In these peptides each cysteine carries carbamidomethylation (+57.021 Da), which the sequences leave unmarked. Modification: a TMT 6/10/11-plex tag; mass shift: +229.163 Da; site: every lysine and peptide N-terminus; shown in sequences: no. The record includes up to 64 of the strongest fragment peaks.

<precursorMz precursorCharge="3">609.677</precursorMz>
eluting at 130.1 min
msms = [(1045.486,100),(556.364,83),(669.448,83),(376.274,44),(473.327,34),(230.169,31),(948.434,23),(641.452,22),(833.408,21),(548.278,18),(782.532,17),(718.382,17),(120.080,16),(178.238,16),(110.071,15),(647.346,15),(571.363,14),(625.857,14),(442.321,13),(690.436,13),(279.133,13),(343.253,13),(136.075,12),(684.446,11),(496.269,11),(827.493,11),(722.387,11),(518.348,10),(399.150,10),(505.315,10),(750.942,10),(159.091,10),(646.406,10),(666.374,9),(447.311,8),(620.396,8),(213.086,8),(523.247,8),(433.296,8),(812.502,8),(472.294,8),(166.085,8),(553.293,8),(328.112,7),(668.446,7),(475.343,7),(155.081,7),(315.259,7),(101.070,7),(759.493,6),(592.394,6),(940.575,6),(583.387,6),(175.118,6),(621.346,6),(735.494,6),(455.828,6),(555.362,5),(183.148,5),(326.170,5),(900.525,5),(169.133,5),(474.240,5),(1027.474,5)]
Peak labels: 175.12: y1+, 213.09: int(PD), 230.17: intact tag, 315.26: a1+, 326.17: int(LPD), 328.11: int(PDD), 343.25: b1+, 399.15: int(PDDA), 442.32: b2+, 523.25: y10++, 548.28: y5+, 556.36: b3+, 641.45: a4+, 647.35: y6+, 669.45: b4+, 718.38: y7+, 782.53: b5+, 833.41: y8+, 948.43: y9+, 1027.47: y10-H2O+, 1045.49: y10+
Candidate: IVNLLPDDAVNSATR (0.99)
Modified residues: only the fixed ones
Monoisotopic mass: 1826.0101 Da
Residues the ladder does not order: N11-T14

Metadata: Sample origin: Felis catus. Conditions of this sample: material: kidney cortex. Proteins were digested with trypsin. The peptides were measured on Orbitrap Fusion Lumos.